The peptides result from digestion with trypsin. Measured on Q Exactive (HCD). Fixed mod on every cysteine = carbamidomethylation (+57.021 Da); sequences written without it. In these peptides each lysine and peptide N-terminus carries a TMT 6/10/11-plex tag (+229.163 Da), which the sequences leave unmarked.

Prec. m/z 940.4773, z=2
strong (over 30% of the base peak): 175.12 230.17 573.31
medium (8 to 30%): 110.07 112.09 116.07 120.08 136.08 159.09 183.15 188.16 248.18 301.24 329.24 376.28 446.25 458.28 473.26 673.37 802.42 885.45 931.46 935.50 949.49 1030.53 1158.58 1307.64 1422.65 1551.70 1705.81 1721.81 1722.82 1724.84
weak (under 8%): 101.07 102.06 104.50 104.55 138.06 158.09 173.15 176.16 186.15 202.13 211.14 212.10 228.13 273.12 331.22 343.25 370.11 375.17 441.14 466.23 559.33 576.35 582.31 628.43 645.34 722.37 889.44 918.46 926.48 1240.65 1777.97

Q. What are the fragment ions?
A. 101.07 imm(Q), 102.06 imm(E), 112.09 imm(R-NH3), 120.08 imm(F), 158.09 y1-NH3, 159.09 imm(W), 175.12 y1, 228.13 internal-VQ, 230.17 intact tag, 273.12 y2-NH3, 301.24 a1, 329.24 b1, 458.28 b2, 573.31 b3, 722.37 y5, 802.42 b5, 931.46 b6, 949.49 y7, 1030.53 b7, 1158.58 b8, 1307.64 y10, 1422.65 y11, 1551.70 y12, 1705.81 b12

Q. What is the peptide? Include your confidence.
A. {"VEDTQEVQWFVDR": "99%"}

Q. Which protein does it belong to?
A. Citramalyl-CoA lyase, mitochondrial (CLYBL, I3JI69), residues 141 to 153.

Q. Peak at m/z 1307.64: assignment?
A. At m/z 1307.64: y10, corresponding to the last 10 residues (TQEVQWFVDR), charge 1+.

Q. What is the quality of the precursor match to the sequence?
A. theoretical_mz=940.4730; error=+4.6 ppm.

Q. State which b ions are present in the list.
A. b1, b2, b3, b5, b6, b7, b8 and b12.